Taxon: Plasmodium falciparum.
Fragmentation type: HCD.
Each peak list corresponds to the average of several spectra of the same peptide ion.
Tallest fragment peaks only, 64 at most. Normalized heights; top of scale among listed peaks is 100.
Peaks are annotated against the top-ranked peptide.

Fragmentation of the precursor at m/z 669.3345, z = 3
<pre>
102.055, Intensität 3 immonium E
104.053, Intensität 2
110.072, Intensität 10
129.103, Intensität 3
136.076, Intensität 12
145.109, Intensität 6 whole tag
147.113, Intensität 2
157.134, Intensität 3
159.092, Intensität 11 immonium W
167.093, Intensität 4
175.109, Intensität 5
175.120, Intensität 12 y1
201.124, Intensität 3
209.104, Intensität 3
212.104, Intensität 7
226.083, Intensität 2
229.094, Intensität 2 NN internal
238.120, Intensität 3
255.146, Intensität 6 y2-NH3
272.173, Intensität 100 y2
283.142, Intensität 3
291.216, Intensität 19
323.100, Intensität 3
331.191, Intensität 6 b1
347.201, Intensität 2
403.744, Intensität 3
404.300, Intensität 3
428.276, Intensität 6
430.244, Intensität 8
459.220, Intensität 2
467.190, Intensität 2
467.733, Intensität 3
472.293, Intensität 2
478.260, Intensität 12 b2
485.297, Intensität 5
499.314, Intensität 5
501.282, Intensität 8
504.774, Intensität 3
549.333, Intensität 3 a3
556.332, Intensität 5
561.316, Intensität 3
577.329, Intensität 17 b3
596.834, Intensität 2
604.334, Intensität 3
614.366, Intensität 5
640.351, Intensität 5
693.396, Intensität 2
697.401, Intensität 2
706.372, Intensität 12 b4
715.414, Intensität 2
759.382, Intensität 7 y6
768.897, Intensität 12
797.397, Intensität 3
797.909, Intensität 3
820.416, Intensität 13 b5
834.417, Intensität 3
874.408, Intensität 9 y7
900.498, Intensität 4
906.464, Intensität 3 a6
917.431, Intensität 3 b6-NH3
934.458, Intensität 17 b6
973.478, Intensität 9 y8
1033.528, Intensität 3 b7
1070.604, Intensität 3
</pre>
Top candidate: (itraq4)-WFVENNVVDSWVDPR
How sure: very strong, 99%
Other contenders: nothing close
Intensity explained: 57%; Bonds covered: 11 of 14; Order taken from the database: S10-D13